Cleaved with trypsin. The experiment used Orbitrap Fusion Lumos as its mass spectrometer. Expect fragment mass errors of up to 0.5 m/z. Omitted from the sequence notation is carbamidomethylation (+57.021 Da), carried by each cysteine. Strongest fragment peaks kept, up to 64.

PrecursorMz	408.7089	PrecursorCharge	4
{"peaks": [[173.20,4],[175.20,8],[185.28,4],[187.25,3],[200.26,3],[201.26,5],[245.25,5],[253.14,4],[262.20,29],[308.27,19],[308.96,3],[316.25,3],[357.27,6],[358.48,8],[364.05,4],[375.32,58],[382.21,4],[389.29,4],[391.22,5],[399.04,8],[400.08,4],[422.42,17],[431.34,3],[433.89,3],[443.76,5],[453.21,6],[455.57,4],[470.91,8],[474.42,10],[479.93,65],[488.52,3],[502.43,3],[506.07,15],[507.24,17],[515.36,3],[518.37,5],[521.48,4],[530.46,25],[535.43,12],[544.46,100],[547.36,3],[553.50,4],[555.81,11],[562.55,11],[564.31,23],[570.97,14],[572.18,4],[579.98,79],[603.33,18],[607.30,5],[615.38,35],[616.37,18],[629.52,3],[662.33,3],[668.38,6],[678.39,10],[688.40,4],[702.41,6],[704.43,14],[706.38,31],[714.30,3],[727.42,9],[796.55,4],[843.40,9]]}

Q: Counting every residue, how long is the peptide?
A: The peptide is 14 residues long.

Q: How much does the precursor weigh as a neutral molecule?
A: Taking the proton mass 1.00728 off the m/z and then multiplying by 4 gives 1630.806 Da.

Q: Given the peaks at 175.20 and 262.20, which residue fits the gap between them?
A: The interval measures 87.00 and matches serine (S), residue mass 87.03.

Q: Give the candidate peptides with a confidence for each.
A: ERGYTVHDEAVISR
Posterior probability: 0.99

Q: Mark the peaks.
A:
ion	m/z
y1	175.20
y2	262.20
y3	375.32
y4	474.42
b5	607.30
b6	706.38
b7	843.40
b7(2+)	422.42
b8(2+)	479.93
b9(2+)	544.46
b10(2+)	579.98
b11(2+)	629.52
y3-H2O	357.27
b6-H2O	688.40
b8-H2O(2+)	470.91
b9-H2O(2+)	535.43
b10-H2O(2+)	570.97
a6	678.39